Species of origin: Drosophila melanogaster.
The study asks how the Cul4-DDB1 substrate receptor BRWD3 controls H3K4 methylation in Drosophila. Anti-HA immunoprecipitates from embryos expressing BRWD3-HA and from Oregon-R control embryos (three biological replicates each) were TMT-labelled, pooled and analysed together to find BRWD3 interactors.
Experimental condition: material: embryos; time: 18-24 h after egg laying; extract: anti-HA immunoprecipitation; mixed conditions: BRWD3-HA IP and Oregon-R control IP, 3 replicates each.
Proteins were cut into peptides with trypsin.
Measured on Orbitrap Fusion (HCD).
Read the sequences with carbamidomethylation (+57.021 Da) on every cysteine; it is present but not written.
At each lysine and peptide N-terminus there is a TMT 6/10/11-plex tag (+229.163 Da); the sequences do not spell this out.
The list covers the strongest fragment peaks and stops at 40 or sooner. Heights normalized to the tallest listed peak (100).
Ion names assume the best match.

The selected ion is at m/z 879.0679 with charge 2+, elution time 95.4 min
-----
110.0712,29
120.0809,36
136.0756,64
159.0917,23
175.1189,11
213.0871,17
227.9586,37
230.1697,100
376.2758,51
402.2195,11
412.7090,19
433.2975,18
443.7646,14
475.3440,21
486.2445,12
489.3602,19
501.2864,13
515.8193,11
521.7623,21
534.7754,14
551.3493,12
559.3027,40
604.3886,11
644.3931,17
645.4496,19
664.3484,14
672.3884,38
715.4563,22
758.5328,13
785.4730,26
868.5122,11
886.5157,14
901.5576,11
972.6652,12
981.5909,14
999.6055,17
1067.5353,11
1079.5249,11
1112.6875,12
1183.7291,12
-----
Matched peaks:
ion	m/z
tag ion	230.1697
y1	376.2758
y2	475.3440
b4	559.3027
a5	644.3931
y4	645.4496
b5	672.3884
y5	758.5328
b6	785.4730
b7-H2O	868.5122
b7	886.5157
y7	972.6652
b8-H2O	981.5909
b8	999.6055
b9	1112.6875
b10	1183.7291
Match: GGTNIITLLAVVK - secure
Modified residues: only the fixed ones
Calculated monoisotopic mass: 1756.1228 Da
Precursor error: -0.9 ppm
Intensity explained: 48%
Bond coverage: 9 of 12
Protein: Casein kinase II subunit alpha (CkIIalpha, P08181)
Species: Drosophila melanogaster
Observed mass: 1756.121 Da
Residues whose order the peaks leave open: G1-N4